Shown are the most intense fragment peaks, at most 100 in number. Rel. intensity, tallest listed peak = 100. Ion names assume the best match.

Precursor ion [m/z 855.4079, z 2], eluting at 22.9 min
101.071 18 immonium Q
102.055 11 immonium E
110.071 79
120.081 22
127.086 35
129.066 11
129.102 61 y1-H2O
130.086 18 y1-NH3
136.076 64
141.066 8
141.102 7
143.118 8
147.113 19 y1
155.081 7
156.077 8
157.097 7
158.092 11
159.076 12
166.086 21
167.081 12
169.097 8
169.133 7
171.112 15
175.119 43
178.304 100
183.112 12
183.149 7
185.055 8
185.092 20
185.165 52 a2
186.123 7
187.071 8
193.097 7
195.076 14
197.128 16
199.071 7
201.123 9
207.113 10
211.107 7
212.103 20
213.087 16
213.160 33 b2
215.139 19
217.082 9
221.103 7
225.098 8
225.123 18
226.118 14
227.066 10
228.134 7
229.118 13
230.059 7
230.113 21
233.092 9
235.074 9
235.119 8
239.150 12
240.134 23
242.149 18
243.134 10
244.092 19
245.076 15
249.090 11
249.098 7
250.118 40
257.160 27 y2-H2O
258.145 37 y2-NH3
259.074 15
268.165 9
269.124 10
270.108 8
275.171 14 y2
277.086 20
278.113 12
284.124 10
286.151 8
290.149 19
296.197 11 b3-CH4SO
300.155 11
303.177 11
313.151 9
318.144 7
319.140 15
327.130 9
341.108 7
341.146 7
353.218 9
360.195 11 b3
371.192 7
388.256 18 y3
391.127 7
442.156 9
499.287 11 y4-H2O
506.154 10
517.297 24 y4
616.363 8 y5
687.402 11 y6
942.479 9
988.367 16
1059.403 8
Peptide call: LVM(+15.99)ENDM(+15.99)SAAVELQK - 99%
Calculated monoisotopic mass: 1708.8012 Da | Precursor mass error: +0.0 ppm | Explained intensity: 24% | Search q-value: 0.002 | Protein's organism: Scylla paramamosain | Order taken from the database: L1-V2, E4-A9

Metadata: Biological source: Scylla paramamosain. Peptides were generated by digestion with trypsin. Tandem mass spectra were obtained on Orbitrap Fusion Lumos by means of HCD fragmentation.